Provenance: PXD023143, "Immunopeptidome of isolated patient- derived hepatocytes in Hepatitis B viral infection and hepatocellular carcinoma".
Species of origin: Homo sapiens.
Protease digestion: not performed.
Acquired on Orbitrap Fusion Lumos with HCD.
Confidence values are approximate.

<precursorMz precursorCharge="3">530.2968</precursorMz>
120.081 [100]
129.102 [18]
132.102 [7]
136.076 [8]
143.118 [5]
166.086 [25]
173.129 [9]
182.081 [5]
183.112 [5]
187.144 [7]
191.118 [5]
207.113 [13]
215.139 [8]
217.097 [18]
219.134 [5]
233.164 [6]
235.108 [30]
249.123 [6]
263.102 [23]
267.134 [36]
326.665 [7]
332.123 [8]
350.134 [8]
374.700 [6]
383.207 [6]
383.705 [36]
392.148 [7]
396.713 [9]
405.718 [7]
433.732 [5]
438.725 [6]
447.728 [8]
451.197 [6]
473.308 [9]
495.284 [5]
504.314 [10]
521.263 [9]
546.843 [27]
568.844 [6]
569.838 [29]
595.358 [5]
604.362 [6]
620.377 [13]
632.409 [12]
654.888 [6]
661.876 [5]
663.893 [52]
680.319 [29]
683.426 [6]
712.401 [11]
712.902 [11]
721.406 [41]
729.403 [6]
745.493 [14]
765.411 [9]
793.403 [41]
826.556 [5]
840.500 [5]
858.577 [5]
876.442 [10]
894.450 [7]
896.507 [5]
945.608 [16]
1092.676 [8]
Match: FDSFFSLIKKGKAT (prob. 0.99)
Chemical formula: C76H117N17O20
Calculated mass: 1587.8661 Da
Precursor mass error: +1.6 ppm
Backbone bonds with an ion: 9 of 13
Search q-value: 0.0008
Source protein: Carbamoyl-phosphate synthase [ammonia], mitochondrial (CPS1, P31327)
Residues: 391-404
Precursor neutral mass: 1587.869 Da
Interpreted peaks:
y5	504.314
y6	632.409
y7	745.493
y8	858.577
y9	945.608
y9^2+	473.308
y10	1092.676
y10^2+	546.843
y11^2+	620.377
y12^2+	663.893
y13^2+	721.406
b2	263.102
b3	350.134
y12-H2O^2+	654.888
y13-H2O^2+	712.401
b3-H2O	332.123
a2	235.108
immonium F	120.081
y13-H2O^2+ isotope	712.902